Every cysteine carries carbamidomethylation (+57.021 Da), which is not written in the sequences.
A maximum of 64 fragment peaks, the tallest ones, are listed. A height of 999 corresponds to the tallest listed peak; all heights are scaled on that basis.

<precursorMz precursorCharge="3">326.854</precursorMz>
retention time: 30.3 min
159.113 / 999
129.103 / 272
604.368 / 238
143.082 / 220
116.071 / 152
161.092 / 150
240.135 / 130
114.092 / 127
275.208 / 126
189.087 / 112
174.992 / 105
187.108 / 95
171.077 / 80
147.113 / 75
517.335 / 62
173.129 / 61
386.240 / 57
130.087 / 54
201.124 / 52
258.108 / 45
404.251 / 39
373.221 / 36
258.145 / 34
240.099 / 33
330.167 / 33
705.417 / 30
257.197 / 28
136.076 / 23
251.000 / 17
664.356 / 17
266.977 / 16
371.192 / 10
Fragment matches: y(1)-18 (129.103), y(1)-17 (130.087), y(1) (147.113), a(2) (159.113), internal ST-28 (161.092), internal ST-18 (171.077), internal SL-28 (173.129), b(2) (187.108), internal ST (189.087), internal SL (201.124), internal EK-18 (240.135), y(2)-18 (257.197), internal EK (258.145), y(2) (275.208), internal SLE (330.167), y(3)-18 (386.240), y(3) (404.251), y(4) (517.335), y(5) (604.368), y(6) (705.417)
Sequence: SVSTSLEKK (prob. 99%)
Calculated monoisotopic mass: 977.5393 Da
Cleavages seen: 7 of 8
Protein match: Glucokinase regulatory protein (GCKR, Q14397)
Location: 319-327

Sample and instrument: Source organism: Homo sapiens. Digestion protease: trypsin. The fragmentation method was HCD.